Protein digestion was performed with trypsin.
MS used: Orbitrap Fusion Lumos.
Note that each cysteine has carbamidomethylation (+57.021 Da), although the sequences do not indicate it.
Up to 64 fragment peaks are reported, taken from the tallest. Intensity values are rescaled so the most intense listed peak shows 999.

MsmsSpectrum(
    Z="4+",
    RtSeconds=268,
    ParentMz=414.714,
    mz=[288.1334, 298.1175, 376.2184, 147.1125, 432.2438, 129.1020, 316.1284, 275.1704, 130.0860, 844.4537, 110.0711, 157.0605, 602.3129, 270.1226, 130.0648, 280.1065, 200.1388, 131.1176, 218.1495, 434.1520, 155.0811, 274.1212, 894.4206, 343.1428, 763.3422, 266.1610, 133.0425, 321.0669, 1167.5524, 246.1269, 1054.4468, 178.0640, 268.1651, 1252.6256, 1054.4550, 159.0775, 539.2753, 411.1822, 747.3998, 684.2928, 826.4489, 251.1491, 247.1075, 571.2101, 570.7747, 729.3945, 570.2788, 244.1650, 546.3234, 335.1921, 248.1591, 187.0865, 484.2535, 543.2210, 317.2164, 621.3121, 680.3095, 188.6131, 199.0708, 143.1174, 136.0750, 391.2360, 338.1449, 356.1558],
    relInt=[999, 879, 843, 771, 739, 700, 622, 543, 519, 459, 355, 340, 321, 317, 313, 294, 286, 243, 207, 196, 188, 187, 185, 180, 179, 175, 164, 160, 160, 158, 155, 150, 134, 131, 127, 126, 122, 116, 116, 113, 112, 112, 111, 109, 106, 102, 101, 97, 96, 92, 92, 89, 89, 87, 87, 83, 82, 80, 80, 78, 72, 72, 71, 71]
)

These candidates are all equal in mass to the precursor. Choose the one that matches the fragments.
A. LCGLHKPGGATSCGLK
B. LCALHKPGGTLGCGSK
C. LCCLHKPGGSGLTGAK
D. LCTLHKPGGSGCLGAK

It is C, LCCLHKPGGSGLTGAK. Matched b and y ions by option: 3 for A, 3 for B, 11 for C and 4 for D.

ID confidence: 99%
Marked peaks: y1 (147.1125), y2 (218.1495), y3 (275.1704), y4 (376.2184), y4++ (188.6131), y6 (546.3234), y9 (747.3998), y10 (844.4537), b2 (274.1212), b3 (434.1520), b5 (684.2928), y1-H2O (129.1020), y1-NH3 (130.0860), y2-H2O (200.1388), y9-H2O (729.3945), a2 (246.1269), int(PGGSG) (356.1558), int(CLH) (411.1822), int(CLHK) (539.2753), int(CCLH) (571.2101), Imm-H (110.0711), Imm-C(cam) (133.0425)